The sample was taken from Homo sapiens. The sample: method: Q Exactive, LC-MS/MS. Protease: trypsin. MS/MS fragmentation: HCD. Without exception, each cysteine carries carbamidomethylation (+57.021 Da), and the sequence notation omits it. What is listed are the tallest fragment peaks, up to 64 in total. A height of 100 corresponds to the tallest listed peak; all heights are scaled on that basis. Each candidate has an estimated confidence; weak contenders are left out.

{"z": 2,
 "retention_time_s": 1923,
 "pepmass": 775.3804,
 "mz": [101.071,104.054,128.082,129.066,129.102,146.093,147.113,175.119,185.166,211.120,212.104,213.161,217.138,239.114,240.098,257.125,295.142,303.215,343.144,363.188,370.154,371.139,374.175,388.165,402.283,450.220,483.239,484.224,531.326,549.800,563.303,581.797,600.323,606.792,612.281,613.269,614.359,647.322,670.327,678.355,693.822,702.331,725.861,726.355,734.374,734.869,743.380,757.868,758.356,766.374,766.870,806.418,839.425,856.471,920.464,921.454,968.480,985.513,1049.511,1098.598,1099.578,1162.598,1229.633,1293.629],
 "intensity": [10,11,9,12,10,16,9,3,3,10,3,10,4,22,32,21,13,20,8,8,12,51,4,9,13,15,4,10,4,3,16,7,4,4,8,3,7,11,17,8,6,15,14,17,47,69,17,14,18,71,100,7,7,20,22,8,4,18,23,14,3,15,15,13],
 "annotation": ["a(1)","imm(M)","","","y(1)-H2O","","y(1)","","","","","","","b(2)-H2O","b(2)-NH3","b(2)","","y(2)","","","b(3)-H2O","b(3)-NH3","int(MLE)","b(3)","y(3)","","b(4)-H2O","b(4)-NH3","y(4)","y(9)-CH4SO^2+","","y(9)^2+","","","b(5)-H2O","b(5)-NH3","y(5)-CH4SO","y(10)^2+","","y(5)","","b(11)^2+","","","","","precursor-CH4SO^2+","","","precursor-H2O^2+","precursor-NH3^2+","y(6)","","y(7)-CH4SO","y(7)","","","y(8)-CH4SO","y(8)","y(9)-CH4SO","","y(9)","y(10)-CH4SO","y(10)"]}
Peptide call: QQMLENQM[Oxidation]EVRK (0.99)
Mods: oxidation on M8
Calculated monoisotopic mass: 1548.7388 Da
Explained intensity: 64%
Taxon: Homo sapiens
Order not shown by the fragments: none